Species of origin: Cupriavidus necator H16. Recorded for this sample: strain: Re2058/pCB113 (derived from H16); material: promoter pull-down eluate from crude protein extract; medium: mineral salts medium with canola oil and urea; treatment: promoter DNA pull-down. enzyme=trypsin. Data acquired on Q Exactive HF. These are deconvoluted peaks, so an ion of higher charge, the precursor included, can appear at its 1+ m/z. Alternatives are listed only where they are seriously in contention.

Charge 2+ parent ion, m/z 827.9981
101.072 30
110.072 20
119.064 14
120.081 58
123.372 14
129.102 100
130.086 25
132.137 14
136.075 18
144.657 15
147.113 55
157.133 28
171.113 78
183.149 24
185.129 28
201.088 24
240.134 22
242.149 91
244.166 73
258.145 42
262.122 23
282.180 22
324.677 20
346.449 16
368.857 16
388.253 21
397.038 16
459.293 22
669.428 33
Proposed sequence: IGALNFLEKPIALQK [good]
Mods: none
Precursor mass error: -0.1 ppm
Share of listed intensity explained: 66%
Bond coverage: 6 of 14
Protein: Response regulator (ntrX, Q0K5H1)
Residues whose order the peaks leave open: I1-G2, L4-K9, P10-I11, L13-Q14
Identified fragments: 101.072 (Imm-Q) | 120.081 (Imm-F) | 129.102 (y1-H2O+) | 130.086 (y1-NH3+) | 147.113 (y1+) | 157.133 (internal-AL-CO) | 171.113 (b2+) | 185.129 (internal-AL) | 242.149 (b3+) | 258.145 (y2-NH3+) | 282.180 (internal-PIA) | 388.253 (y3+) | 459.293 (y4+) | 669.428 (y6+)